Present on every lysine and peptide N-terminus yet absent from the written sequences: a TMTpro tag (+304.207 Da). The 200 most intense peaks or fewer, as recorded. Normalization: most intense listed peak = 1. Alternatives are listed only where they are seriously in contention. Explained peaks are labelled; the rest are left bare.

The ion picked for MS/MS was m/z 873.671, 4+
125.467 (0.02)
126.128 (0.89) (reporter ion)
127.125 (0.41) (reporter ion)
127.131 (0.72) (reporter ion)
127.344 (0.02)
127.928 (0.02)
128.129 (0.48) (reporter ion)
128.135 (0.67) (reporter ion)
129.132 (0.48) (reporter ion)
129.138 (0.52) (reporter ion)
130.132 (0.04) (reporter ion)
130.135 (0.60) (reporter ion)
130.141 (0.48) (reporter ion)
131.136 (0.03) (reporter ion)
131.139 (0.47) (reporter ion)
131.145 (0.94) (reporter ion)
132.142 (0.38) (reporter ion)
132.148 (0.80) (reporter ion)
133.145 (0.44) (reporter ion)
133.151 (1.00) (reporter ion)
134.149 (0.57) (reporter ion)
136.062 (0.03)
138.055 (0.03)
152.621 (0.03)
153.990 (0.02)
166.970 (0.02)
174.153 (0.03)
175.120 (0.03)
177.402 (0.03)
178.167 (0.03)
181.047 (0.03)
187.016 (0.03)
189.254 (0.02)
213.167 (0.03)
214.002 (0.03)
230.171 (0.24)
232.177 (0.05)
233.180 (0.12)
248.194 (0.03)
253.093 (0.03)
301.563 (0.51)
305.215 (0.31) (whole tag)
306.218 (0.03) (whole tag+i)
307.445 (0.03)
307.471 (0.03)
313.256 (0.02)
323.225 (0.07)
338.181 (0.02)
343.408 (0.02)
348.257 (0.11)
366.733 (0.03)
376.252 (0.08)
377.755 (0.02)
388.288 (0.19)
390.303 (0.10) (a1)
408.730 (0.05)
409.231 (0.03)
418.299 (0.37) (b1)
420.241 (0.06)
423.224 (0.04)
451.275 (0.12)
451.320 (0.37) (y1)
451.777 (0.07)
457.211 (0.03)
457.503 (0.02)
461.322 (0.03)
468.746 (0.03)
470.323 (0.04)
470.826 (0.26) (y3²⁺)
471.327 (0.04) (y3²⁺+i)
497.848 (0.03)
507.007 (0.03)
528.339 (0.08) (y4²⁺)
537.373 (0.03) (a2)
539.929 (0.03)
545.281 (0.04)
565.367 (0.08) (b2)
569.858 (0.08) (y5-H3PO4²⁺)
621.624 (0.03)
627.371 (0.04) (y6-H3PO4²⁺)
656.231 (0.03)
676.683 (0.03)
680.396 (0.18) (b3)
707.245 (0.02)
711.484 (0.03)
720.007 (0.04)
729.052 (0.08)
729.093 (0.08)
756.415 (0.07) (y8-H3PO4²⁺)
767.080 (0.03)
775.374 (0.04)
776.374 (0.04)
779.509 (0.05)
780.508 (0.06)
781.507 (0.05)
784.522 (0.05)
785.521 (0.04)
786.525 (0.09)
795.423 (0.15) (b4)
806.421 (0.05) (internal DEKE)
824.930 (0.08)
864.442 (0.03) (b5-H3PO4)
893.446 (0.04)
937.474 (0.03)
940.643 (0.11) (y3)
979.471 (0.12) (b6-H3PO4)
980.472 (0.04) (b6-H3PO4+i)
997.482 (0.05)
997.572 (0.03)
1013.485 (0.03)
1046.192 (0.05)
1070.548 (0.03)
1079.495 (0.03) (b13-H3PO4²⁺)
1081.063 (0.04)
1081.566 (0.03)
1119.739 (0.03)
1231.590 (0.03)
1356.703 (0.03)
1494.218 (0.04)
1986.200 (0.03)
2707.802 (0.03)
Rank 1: LFDDS[Phospho]DEKEDEEDT[Phospho]DGKK - 0.99
PTMs: phosphorylation on S5 and phosphorylation on T14
Formula: C118[13C]28H233N25[15N]8O59P2
Calculated monoisotopic mass: 3490.6424 Da
Intensity explained: 75%
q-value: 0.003
Order taken from the database: S5-T14, G16-K17

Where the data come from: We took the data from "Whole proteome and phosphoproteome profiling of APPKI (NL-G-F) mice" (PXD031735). The sample was sourced from Mus musculus. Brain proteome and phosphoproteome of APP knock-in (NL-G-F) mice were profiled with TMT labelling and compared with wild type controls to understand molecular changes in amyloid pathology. Conditions of this sample: material: brain. Digestion enzyme: trypsin. Spectra were recorded on Q Exactive HF using HCD fragmentation.